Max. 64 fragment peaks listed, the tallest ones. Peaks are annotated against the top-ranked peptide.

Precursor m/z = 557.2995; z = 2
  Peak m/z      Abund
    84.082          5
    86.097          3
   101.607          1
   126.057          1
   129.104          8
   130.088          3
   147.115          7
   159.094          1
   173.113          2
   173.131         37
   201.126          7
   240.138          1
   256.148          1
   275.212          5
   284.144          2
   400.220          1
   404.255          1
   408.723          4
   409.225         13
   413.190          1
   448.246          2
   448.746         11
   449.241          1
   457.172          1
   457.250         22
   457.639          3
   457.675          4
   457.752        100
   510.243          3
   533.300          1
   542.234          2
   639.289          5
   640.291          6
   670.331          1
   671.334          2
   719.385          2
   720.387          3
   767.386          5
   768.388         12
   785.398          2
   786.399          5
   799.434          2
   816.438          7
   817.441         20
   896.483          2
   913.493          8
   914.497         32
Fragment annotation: {"a(2)": 173.131, "y(7)++": 457.250, "y(7)": 913.493, "y(1)-H2O": 129.104, "y(6)": 816.438, "y(1)": 147.115, "b(2)": 201.126, "internal PPWEEK": 767.386, "internal PPWEE": 639.289, "Imm-K-NH3": 84.082, "y(2)": 275.212, "y(6)++": 408.723, "y(1)-NH3": 130.088, "Imm-L/I": 86.097, "internal PPWE": 510.243, "y(7)-H2O++": 448.246, "y(5)": 719.385, "internal PWEE": 542.234, "internal PWEEK": 670.331, "y(4)": 533.300, "internal PWE": 413.190, "Imm-W": 159.094, "y(3)": 404.255}
ID: SLPPWEEKK [very strong]
Calculated monoisotopic mass: 1112.5866 Da
Share of listed intensity explained: 38%
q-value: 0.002
Measured neutral mass: 1112.584 Da
Cleavage: one end was not made by the enzyme
Stretches of unproven order: S1-L2

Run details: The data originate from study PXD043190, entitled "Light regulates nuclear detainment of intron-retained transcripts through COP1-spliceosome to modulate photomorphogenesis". Species: Arabidopsis thaliana. Immunoprecipitation of tagged DCS proteins, on-bead Lys-C/trypsin digestion, StageTip cleanup; Easy-nLC 1200 with a 35 cm C18 column, 75 min gradient; Orbitrap Eclipse DDA with HCD fragmentation and ion-trap MS2. Sample conditions: genotype: DCS1 overexpression (YFP tag); treatment: immunoprecipitation bait DCS1 (YFP tag). Enzyme: trypsin. How were the ions fragmented? By HCD.